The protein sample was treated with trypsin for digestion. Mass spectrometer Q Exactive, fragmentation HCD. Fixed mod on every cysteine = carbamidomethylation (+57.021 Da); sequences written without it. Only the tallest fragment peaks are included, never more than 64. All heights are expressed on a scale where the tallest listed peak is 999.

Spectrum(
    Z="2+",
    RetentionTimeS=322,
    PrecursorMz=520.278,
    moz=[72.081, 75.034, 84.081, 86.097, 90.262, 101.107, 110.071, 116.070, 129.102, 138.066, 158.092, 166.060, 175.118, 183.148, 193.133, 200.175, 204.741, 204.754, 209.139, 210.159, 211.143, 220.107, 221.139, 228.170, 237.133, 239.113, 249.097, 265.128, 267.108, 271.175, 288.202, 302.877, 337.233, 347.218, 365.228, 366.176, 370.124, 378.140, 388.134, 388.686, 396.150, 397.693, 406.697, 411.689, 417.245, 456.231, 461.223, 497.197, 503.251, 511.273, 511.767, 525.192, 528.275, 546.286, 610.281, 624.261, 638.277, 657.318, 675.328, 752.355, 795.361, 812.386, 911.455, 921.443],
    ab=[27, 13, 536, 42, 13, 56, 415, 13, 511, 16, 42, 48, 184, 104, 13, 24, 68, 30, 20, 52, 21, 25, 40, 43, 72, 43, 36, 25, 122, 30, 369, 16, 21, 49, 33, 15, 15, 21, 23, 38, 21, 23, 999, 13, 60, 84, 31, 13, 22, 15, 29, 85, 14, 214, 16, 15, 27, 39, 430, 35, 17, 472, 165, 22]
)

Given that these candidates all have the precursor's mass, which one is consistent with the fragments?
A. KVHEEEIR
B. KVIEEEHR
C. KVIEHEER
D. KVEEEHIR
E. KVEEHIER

A.

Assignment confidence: near certain
Marked peaks:
- immonium V, 72.081
- immonium K-NH3, 84.081
- immonium L/I, 86.097
- a1, 101.107
- immonium H, 110.071
- y1-NH3, 158.092
- y1, 175.118
- a2, 200.175
- int. VH-CO, 209.139
- b2-H2O, 210.159
- b2-NH3, 211.143
- b2, 228.170
- int. VH, 237.133
- int. HE-CO, 239.113
- int. HE-H2O, 249.097
- int. HE, 267.108
- y2-NH3, 271.175
- y2, 288.202
- a3, 337.233
- b3-H2O, 347.218
- b3, 365.228
- int. VHE, 366.176
- int. EEE-H2O, 370.124
- int. HEE-H2O, 378.140
- int. EEE, 388.134
- int. HEE, 396.150
- y6-H2O^2, 397.693
- y6^2, 406.697
- y3, 417.245
- y7^2, 456.231
- parent-H2O^2, 511.273
- parent-NH3^2, 511.767
- int. HEEE, 525.192
- y4-H2O, 528.275
- y4, 546.286
- y5-H2O, 657.318
- y5, 675.328
- b6, 752.355
- y6-NH3, 795.361
- y6, 812.386
- y7, 911.455